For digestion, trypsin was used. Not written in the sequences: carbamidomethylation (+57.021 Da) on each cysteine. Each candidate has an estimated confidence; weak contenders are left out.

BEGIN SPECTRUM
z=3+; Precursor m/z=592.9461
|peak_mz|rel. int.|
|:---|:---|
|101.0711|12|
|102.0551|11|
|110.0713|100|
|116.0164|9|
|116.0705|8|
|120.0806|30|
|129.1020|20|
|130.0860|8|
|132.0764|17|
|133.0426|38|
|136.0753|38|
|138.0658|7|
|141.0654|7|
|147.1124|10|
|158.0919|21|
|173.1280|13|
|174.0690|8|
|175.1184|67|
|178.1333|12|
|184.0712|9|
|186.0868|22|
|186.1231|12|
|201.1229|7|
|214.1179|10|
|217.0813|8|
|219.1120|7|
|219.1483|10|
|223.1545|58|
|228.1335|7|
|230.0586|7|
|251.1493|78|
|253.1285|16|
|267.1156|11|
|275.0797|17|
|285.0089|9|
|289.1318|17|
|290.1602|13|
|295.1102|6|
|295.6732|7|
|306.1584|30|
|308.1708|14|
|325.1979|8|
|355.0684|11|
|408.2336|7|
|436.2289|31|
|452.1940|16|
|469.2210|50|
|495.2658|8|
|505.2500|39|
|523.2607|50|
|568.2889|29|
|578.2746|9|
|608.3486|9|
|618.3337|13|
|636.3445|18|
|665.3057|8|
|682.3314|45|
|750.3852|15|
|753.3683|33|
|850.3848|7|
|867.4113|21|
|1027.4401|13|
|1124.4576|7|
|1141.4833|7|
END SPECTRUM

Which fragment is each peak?
175.1184 y1 +R, 306.1584 y2 +M, 469.2210 y3 +Y, 568.2889 y4 +V, 682.3314 y5 +N, 753.3683 y6 +A, 867.4113 y7 +N, 1027.4401 y8 +C, 1141.4833 y9 +N, 251.1493 b2 +HL, 308.1708 b3 +G, 436.2289 b4 +Q, 523.2607 b5 +S, 636.3445 b6 +L, 750.3852 b7 +N, 158.0919 y1-NH3, 289.1318 y2-NH3, 452.1940 y3-NH3, 665.3057 y5-NH3, 850.3848 y7-NH3, 1124.4576 y9-NH3, 290.1602 b3-H2O, 505.2500 b5-H2O, 253.1285 b5-H2O(2+), 618.3337 b6-H2O, 223.1545 a2, 408.2336 a4, 495.2658 a5, 608.3486 a6, 173.1280 int SL-CO, 186.0868 int GQ, 186.1231 int NV-CO, 201.1229 int SL, 214.1179 int NV, 228.1335 int LN, 267.1156 int YM-CO, 275.0797 int NC, 295.1102 int YM, 101.0711 immonium Q, 110.0713 immonium H, 133.0426 immonium C(cam), 136.0753 immonium Y

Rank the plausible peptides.
HLGQSLNCNANVYMR
Conf.: 99%